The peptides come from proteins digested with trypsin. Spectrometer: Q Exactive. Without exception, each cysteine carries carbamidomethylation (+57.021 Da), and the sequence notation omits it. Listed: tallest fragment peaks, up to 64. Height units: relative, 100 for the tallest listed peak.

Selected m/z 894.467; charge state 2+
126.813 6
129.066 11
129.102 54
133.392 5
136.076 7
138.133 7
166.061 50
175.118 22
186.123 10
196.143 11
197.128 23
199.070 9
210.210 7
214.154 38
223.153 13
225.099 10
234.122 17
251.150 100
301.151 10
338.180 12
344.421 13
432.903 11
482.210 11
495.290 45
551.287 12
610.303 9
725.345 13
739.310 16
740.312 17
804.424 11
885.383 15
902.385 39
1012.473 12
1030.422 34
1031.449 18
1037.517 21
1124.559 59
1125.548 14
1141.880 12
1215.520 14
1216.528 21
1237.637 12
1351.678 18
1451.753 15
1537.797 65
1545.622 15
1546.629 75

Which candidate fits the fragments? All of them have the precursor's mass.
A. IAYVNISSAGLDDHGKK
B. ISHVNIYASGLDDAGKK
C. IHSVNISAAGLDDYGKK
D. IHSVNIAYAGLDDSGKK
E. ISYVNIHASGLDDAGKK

IHSVNISAAGLDDYGKK, option C. Number of matched b and y ions: 0 for A, 5 for B, 10 for C, 7 for D and 0 for E.

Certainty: 99%
Fragment assignments:
251.150	b2
1537.797	y15
1124.559	y11
129.102	y1-H2O
495.290	y4
1037.517	y10
1351.678	y13
223.153	a2
725.345	y6
338.180	b3
1237.637	y12
551.287	b5
804.424	b8-H2O
301.151	int(SVN)
136.076	Y immonium